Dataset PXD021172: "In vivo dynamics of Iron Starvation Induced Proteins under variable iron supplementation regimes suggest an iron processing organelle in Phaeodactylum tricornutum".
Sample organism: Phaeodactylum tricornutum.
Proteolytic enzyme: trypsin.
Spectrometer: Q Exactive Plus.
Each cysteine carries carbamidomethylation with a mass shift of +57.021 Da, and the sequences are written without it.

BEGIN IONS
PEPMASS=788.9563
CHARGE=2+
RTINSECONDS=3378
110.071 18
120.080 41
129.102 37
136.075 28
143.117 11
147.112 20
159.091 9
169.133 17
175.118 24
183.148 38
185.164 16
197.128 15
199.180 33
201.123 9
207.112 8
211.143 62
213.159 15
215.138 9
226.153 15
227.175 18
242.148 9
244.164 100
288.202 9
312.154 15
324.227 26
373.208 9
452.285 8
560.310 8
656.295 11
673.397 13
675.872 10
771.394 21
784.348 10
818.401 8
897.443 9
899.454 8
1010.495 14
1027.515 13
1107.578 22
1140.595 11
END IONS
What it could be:
1. ILPLIQQGLNGADPK - 0.99
Modified residues: none
Chemical formula: C71H121N19O21
Theoretical neutral mass: 1575.8984 Da
Error: -0.3 ppm
Explained intensity: 43%
Cleavages seen: 8 of 14
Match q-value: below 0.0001
Fragment assignments:
m/z 129.102: y1-H2O
m/z 147.112: y1
m/z 199.180: a2
m/z 226.153: y2-H2O
m/z 227.175: b2
m/z 244.164: y2
m/z 324.227: b3
m/z 452.285: int(PLIQ)
m/z 675.872: y13++
m/z 771.394: y8
m/z 899.454: y9
m/z 1010.495: y10-NH3
m/z 1027.515: y10
m/z 1140.595: y11